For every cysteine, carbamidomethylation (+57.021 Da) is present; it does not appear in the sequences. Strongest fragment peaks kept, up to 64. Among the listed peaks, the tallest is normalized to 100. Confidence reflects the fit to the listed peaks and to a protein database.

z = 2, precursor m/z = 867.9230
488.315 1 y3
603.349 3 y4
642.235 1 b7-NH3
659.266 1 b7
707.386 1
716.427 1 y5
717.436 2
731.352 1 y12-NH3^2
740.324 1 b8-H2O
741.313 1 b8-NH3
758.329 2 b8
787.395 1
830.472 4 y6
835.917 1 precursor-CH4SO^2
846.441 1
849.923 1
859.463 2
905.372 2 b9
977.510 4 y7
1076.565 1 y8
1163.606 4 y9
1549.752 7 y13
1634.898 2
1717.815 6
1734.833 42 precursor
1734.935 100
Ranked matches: {"ANAGEESVM(ox)NLDK(lac)LR": 0.90}
Mods: oxidation on M9 and lactylation on K13
Formula: C70H119N21O28S
Monoisotopic mass: 1733.8254 Da
Share of listed intensity explained: 40%
Cleavages seen: 8 of 14
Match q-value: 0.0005
Protein match: Succinate dehydrogenase [ubiquinone] flavoprotein subunit, mitochondrial (Sdha, Q8K2B3)
Residues: 486-500

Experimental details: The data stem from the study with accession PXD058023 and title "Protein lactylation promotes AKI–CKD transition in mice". The sample was obtained from Mus musculus. The sample: material: kidney. Protease: trypsin. MS instrument: timsTOF Pro. Processing: isotope clusters collapsed and converted to charge 1; other peaks left as measured.